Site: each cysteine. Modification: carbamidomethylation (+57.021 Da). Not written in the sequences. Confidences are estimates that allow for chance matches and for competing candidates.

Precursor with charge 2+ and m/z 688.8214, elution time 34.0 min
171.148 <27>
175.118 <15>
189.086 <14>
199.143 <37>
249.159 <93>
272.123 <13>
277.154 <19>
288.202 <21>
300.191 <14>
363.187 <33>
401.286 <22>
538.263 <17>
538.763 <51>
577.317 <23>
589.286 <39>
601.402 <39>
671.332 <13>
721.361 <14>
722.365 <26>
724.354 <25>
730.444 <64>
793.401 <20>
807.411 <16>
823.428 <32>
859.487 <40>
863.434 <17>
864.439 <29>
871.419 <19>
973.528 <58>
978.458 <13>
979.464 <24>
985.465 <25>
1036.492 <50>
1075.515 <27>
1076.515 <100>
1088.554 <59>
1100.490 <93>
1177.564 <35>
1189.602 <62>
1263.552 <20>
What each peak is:
249.159 a2+
277.154 b2+
363.187 y3+
577.317 y5+
724.354 y6+
871.419 y7+
985.465 y8+
1036.492 y9-CH4SO+
1100.490 y9+
1263.552 y10+
Ranked matches:
  LYDNFM[+15.9949]TISEK [0.99]
Modified residues: oxidation on M6
Calculated monoisotopic mass: 1375.6330 Da
Precursor error: -3.4 ppm
Explained intensity: 29%
Protein match: Uncharacterized protein YMR160W (YMR160W, Q03823)
Protein's organism: Saccharomyces cerevisiae
Residues the ladder does not order: T7-I8, S9-K11
Probable co-eluting peptide: STTDNEESLLLR [z=2] - y1+ 175.118, b2+ 189.086, y2+ 288.202, y3+ 401.286, y5+ 601.402, y6+ 730.444, y7+ 859.487, y8+ 973.528, y9+ 1088.554, y10+ 1189.602

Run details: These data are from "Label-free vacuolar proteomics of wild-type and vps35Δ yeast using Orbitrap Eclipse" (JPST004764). Source organism: Saccharomyces cerevisiae. Experimental condition: strain: BY4741; material: isolated vacuoles; genotype: vps35 deletion; time: stationary phase. The protein sample was treated with trypsin for digestion. Measured on Orbitrap Eclipse (HCD).